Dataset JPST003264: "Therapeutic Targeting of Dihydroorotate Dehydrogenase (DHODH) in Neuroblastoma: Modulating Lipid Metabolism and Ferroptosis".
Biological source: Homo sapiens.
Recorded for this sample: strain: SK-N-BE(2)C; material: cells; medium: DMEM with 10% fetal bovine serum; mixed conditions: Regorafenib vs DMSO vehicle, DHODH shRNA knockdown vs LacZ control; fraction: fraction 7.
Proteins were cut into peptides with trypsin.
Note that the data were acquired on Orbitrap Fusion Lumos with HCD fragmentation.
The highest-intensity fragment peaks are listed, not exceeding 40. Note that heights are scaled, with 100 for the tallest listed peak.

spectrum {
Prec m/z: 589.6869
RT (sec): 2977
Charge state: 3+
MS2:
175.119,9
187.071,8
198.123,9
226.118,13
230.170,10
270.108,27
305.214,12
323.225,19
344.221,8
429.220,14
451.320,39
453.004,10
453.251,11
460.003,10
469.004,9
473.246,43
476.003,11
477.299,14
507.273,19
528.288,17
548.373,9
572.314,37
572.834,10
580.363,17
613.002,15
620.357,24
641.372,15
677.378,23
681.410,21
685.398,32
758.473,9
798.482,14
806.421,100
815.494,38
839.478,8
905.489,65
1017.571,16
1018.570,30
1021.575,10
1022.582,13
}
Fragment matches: y1 +K(tmtpro) (451.32) | y2 +E (580.36) | y3 +T (681.41) | y5 +SA (839.48) | b2 +(tmtpro)-TA (477.30) | b5 +LPA (758.47) | b6 +G (815.49) | intact tag (305.21)
Assignment: (tmtpro)-TALPAGLSATEK(tmtpro)
Confidence: 99%
Mass error: -2.6 ppm
Matched intensity: 19%
Backbone bonds with an ion: 7 of 11
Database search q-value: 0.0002
Source protein: Coiled-coil domain-containing protein 93 (CCDC93, Q567U6)
Location: 225-236
Taxon: Homo sapiens
Residues whose order the peaks leave open: T1-A2, L3-A5, S8-A9